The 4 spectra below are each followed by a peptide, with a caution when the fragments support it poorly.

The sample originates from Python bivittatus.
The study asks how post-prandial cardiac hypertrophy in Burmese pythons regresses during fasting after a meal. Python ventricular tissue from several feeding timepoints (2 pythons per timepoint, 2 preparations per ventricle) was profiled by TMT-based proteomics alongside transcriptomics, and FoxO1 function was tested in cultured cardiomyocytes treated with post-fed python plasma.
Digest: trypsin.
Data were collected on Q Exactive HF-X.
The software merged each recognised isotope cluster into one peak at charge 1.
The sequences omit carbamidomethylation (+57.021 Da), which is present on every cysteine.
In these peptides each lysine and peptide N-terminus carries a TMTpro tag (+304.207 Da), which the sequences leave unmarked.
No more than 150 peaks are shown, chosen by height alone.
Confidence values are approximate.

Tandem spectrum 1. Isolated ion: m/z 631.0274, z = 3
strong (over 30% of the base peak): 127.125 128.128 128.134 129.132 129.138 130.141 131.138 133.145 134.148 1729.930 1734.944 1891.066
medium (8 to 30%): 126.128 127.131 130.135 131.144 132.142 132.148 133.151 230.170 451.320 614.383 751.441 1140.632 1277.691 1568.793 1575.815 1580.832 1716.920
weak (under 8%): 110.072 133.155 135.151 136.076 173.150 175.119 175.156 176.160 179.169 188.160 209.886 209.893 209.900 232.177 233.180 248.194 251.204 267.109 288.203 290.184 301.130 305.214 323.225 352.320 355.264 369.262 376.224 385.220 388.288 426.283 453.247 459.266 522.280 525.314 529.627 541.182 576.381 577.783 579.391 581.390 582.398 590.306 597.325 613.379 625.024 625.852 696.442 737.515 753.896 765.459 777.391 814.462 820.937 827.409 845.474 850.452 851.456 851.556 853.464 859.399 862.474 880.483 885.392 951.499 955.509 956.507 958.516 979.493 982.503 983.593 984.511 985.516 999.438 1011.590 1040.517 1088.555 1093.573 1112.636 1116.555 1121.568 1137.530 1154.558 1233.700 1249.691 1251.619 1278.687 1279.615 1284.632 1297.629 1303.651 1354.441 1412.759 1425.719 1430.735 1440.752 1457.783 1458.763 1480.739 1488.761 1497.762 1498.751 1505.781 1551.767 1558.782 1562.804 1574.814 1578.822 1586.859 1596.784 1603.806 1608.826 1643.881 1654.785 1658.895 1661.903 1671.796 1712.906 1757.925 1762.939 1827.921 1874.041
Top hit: KNCEHYK
Confidence: 99%
PTMs: only the fixed ones
Chemical formula: C65[13C]21H138N16[15N]6O22S
Backbone bonds with an ion: 6 of 6
Explained peaks: 110.072 is imm(H), 126.128 is reporter, 127.125 is reporter, 127.131 is reporter, 128.128 is reporter, 128.134 is reporter, 129.132 is reporter, 129.138 is reporter, 130.135 is reporter, 130.141 is reporter, 131.138 is reporter, 131.144 is reporter, 132.142 is reporter, 132.148 is reporter, 133.145 is reporter, 133.151 is reporter, 133.155 is reporter, 134.148 is reporter, 135.151 is reporter, 136.076 is imm(Y), 305.214 is intact tag, 369.262 is b1++, 376.224 is y3++, 426.283 is b2++, 451.320 is y1+, 577.783 is y6++, 614.383 is y2+, 625.024 is precursor-H2O+++, 737.515 is b1+, 751.441 is y3+, 851.556 is b2+, 862.474 is y4-H2O+, 880.483 is y4+, 983.593 is a3+, 1011.590 is b3+, 1040.517 is y5+, 1112.636 is a4+, 1137.530 is y6-NH3+, 1140.632 is b4+, 1154.558 is y6+, 1249.691 is a5+, 1277.691 is b5+, 1278.687 is b5+ 13C, 1412.759 is a6+, 1440.752 is b6+, 1891.066 is precursor+

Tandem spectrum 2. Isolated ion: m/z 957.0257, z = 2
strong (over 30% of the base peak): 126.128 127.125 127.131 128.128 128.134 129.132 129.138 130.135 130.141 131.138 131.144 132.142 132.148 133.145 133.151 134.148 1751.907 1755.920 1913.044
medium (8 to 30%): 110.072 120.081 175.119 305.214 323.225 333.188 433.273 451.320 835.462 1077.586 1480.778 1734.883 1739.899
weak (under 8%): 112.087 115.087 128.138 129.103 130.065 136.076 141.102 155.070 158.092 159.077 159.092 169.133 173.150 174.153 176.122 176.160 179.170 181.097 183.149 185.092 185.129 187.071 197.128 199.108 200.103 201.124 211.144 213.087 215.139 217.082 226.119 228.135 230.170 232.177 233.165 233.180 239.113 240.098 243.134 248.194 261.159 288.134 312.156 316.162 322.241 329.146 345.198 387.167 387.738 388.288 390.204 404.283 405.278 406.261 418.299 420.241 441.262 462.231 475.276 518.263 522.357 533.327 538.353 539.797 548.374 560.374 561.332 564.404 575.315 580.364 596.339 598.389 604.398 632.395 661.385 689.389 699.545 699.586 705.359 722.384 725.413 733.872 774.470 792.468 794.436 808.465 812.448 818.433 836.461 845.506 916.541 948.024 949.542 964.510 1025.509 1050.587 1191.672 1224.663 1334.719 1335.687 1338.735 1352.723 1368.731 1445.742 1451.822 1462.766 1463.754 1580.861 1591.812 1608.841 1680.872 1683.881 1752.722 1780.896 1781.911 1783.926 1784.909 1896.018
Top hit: QQQFLEIFLEGTR
Confidence: 99%
PTMs: only the fixed ones
Chemical formula: C81[13C]7H138N20[15N]2O25
Backbone bonds with an ion: 11 of 12
Explained peaks: 112.087 is imm(R-NH3), 120.081 is imm(F), 126.128 is reporter, 127.125 is reporter, 127.131 is reporter, 128.128 is reporter, 128.134 is reporter, 128.138 is reporter, 129.132 is reporter, 129.138 is reporter, 130.135 is reporter, 130.141 is reporter, 131.138 is reporter, 131.144 is reporter, 132.142 is reporter, 132.148 is reporter, 133.145 is reporter, 133.151 is reporter, 134.148 is reporter, 158.092 is y1-NH3+, 175.119 is y1+, 176.122 is y1+ 13C, 305.214 is intact tag, 316.162 is y3-NH3+, 333.188 is y3+, 390.204 is int(FLE), 405.278 is a1+, 433.273 is b1+, 462.231 is y4+, 518.263 is int(QFLE), 561.332 is b2+, 575.315 is y5+, 689.389 is b3+, 705.359 is y6-NH3+, 722.384 is y6+, 835.462 is y7+, 836.461 is y7+ 13C, 948.024 is precursor-H2O++, 949.542 is b5+, 964.510 is y8+, 1077.586 is y9+, 1191.672 is b7+, 1224.663 is y10+, 1334.719 is y11-H2O+, 1335.687 is y11-NH3+, 1338.735 is b8+, 1352.723 is y11+, 1451.822 is b9+, 1462.766 is y12-H2O+, 1463.754 is y12-NH3+, 1480.778 is y12+, 1580.861 is b10+, 1913.044 is precursor+

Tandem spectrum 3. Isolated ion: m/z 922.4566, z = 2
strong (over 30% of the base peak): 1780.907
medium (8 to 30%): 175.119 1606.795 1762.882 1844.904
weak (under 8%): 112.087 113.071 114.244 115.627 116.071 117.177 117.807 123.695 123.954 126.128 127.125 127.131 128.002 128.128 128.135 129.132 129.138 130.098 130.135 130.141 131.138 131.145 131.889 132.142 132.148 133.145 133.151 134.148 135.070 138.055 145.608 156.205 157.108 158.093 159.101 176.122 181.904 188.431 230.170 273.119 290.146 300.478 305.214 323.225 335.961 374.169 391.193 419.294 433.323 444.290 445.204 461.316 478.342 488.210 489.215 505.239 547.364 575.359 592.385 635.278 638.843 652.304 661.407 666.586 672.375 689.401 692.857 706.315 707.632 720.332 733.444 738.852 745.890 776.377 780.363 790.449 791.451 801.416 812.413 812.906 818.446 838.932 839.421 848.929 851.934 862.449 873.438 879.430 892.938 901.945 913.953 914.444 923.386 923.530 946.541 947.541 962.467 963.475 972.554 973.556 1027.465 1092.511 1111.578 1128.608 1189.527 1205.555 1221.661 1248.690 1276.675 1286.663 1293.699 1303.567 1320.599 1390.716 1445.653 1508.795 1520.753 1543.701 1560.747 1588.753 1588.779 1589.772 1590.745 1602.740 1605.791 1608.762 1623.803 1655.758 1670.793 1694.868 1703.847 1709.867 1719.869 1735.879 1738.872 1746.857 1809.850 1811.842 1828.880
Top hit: RNNEM[Oxidation]VQFNTDR
Confidence: 60%
Explained peaks: 112.087 is imm(R-NH3), 126.128 is reporter, 127.125 is reporter, 127.131 is reporter, 128.128 is reporter, 128.135 is reporter, 129.132 is reporter, 129.138 is reporter, 130.135 is reporter, 130.141 is reporter, 131.138 is reporter, 131.145 is reporter, 132.142 is reporter, 132.148 is reporter, 133.145 is reporter, 133.151 is reporter, 134.148 is reporter, 157.108 is y1-H2O+, 158.093 is y1-NH3+, 175.119 is y1+, 176.122 is y1+ 13C, 273.119 is y2-NH3+, 290.146 is y2+, 305.214 is intact tag, 374.169 is y3-NH3+, 391.193 is y3+, 433.323 is a1+, 461.316 is b1+, 488.210 is y4-NH3+, 505.239 is y4+, 547.364 is a2+, 575.359 is b2+, 635.278 is y10++, 652.304 is y5+, 661.407 is a3+, 672.375 is b3-NH3+, 689.401 is b3+, 780.363 is y6+, 790.449 is a4+, 791.451 is a4+ 13C, 801.416 is b4-NH3+, 818.446 is b4+, 879.430 is y7+, 913.953 is precursor-NH3++, 962.467 is y8-CH4SO+, 1128.608 is b7-CH4SO+, 1205.555 is y10-CH4SO+, 1605.791 is b11-CH4SO+

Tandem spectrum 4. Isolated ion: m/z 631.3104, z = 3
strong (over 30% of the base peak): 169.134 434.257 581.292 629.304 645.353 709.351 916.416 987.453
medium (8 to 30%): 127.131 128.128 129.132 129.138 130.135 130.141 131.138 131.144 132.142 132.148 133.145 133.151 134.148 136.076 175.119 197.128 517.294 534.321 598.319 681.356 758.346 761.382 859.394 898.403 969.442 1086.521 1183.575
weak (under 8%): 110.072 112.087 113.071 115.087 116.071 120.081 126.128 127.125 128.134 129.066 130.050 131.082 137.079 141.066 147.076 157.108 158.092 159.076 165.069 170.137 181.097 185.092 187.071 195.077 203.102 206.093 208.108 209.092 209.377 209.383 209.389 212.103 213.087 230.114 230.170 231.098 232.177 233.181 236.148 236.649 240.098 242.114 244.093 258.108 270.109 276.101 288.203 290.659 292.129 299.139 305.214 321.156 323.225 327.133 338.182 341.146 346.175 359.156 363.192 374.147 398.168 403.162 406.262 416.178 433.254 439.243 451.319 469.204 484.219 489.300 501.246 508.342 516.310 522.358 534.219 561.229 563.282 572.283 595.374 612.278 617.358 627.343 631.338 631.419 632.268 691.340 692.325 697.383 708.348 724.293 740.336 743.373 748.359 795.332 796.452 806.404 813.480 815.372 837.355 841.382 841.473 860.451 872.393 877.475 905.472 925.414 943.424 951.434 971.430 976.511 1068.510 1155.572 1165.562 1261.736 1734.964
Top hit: EM[Oxidation]QPVAGTEGAYYR
Confidence: 99%
PTMs: oxidation on M2
Chemical formula: C76[13C]7H127N19[15N]2O27S
Backbone bonds with an ion: 13 of 13
Explained peaks: 112.087 is imm(R-NH3), 126.128 is reporter, 127.125 is reporter, 127.131 is reporter, 128.128 is reporter, 128.134 is reporter, 129.066 is int(AG), 129.132 is reporter, 129.138 is reporter, 130.135 is reporter, 130.141 is reporter, 131.082 is int(GT-CO), 131.138 is reporter, 131.144 is reporter, 132.142 is reporter, 132.148 is reporter, 133.145 is reporter, 133.151 is reporter, 134.148 is reporter, 136.076 is imm(Y), 137.079 is imm(Y) 13C, 141.066 is int(GT-H2O), 157.108 is y1-H2O+, 158.092 is y1-NH3+, 159.076 is int(GT), 169.134 is int(PV-CO), 170.137 is int(PV-CO) 13C, 175.119 is y1+, 187.071 is int(EG), 197.128 is int(PV), 203.102 is int(TE-CO), 212.103 is int(AGT-H2O), 213.087 is int(TE-H2O), 230.114 is int(AGT), 231.098 is int(TE), 240.098 is int(EGA-H2O), 258.108 is int(EGA), 276.101 is int(M[Oxidation]Q), 292.129 is int(GAY), 299.139 is int(YY-CO), 305.214 is intact tag, 321.156 is y2-NH3+, 327.133 is int(YY), 338.182 is y2+, 359.156 is int(AGTE), 398.168 is int(AYY), 406.262 is a1+, 434.257 is b1+, 484.219 is y3-NH3+, 501.246 is y3+, 517.294 is b2-CH4SO+, 563.282 is b2-H2O+, 572.283 is y4+, 581.292 is b2+, 612.278 is y5-NH3+, 629.304 is y5+, 645.353 is b3-CH4SO+, 681.356 is a3+, 691.340 is b3-H2O+, 692.325 is b3-NH3+, 709.351 is b3+, 740.336 is y6-H2O+, 758.346 is y6+, 806.404 is b4+, 841.382 is y7-H2O+, 841.473 is b5-CH4SO+, 859.394 is y7+, 877.475 is a5+, 898.403 is y8-H2O+, 905.472 is b5+, 916.416 is y8+, 969.442 is y9-H2O+, 976.511 is b6+, 987.453 is y9+, 1068.510 is y10-H2O+, 1086.521 is y10+, 1165.562 is y11-H2O+, 1183.575 is y11+